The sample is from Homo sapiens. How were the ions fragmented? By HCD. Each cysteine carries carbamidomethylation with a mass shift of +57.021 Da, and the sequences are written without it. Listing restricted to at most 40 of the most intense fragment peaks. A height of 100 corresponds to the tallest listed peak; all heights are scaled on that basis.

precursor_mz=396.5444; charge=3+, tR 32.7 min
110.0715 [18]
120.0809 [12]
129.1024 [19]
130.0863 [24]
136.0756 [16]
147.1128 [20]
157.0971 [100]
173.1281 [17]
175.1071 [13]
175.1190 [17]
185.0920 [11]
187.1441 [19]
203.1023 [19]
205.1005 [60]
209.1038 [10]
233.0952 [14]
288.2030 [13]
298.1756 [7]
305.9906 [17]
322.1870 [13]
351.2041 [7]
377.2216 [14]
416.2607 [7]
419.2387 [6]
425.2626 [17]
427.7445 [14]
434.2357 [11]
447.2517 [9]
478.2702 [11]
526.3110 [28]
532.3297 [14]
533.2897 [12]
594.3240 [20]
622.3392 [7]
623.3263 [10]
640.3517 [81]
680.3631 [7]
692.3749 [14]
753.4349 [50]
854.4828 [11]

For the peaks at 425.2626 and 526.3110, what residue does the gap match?
With a residue mass of 101.0477, threonine (T) matches the gap of 101.0484.

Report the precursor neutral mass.
It is 1186.611 Da, since (m/z − 1.00728) × 3 gives that value.

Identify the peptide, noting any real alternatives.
{"TMTTINTHLR": "99%"}

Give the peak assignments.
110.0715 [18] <H immonium>
120.0809 [12] <none>
129.1024 [19] <none>
130.0863 [24] <none>
136.0756 [16] <none>
147.1128 [20] <none>
157.0971 [100] <none>
173.1281 [17] <none>
175.1071 [13] <internal TT-28>
175.1190 [17] <y1>
185.0920 [11] <internal TT-18>
187.1441 [19] <none>
203.1023 [19] <internal TT>
205.1005 [60] <a2>
209.1038 [10] <none>
233.0952 [14] <b2>
288.2030 [13] <y2>
298.1756 [7] <none>
305.9906 [17] <none>
322.1870 [13] <none>
351.2041 [7] <none>
377.2216 [14] <y6(2+)>
416.2607 [7] <none>
419.2387 [6] <none>
425.2626 [17] <y3>
427.7445 [14] <y7(2+)>
434.2357 [11] <none>
447.2517 [9] <none>
478.2702 [11] <y8(2+)>
526.3110 [28] <y4>
532.3297 [14] <none>
533.2897 [12] <none>
594.3240 [20] <none>
622.3392 [7] <y5-18>
623.3263 [10] <y5-17>
640.3517 [81] <y5>
680.3631 [7] <none>
692.3749 [14] <none>
753.4349 [50] <y6>
854.4828 [11] <y7>

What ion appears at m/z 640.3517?
That's y5 at m/z 640.3517, in other words the last 5 residues (NTHLR), charge 1+.

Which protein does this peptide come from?
Gamma-aminobutyric acid receptor subunit beta-2 (GABRB2, P47870), residues 284 to 293; the same sequence is also encoded elsewhere (other genes: 1).

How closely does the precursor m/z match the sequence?
Since the calculated m/z is 396.5449, the error works out to -1.2 ppm.

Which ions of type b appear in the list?
b2.